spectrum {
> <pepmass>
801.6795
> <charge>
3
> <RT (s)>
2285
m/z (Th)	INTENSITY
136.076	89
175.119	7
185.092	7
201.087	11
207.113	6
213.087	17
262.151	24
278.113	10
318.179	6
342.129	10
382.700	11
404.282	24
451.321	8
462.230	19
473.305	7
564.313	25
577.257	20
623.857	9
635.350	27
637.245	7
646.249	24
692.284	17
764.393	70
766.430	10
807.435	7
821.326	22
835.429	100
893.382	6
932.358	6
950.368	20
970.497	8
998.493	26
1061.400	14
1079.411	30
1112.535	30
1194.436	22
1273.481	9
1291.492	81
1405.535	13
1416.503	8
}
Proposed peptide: [+304.2071]-VC[+57.0215]AEAYNPDEEEDDAESR
Estimated probability: 99%
Calculated mass: 2402.0141 Da
Mass error: +1.1 ppm
Explained intensity: 92%
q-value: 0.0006
Protein match: cAMP-dependent protein kinase type II-beta regulatory subunit (Prkar2b, P31324)
Location: 113-130
Precursor neutral mass: 2402.017 Da
Order not fixed by the main ion series: A15-E16
Assigned peaks: 136.076 is Y immonium, 175.119 is y1, 185.092 is PD-CO internal, 201.087 is AE internal, 213.087 is PD internal, 262.151 is y2, 278.113 is YN internal, 342.129 is PDE internal, 404.282 is b1, 462.230 is y4, 564.313 is b2, 577.257 is y5, 635.350 is b3, 637.245 is y11-H2O^2, 646.249 is y11^2, 692.284 is y6, 764.393 is b4, 807.435 is a5, 821.326 is y7, 835.429 is b5, 932.358 is y8-H2O, 950.368 is y8, 970.497 is a6, 998.493 is b6, 1061.400 is y9-H2O, 1079.411 is y9, 1112.535 is b7, 1194.436 is y10, 1273.481 is y11-H2O, 1291.492 is y11, 1405.535 is y12

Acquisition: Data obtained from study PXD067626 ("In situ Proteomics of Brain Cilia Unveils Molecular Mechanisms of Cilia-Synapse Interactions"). Taxon: Mus musculus. Sample details: extract: streptavidin-enriched biotinylated proteins; fraction: fraction 1. Cleavage enzyme: trypsin. How were the ions fragmented? By HCD.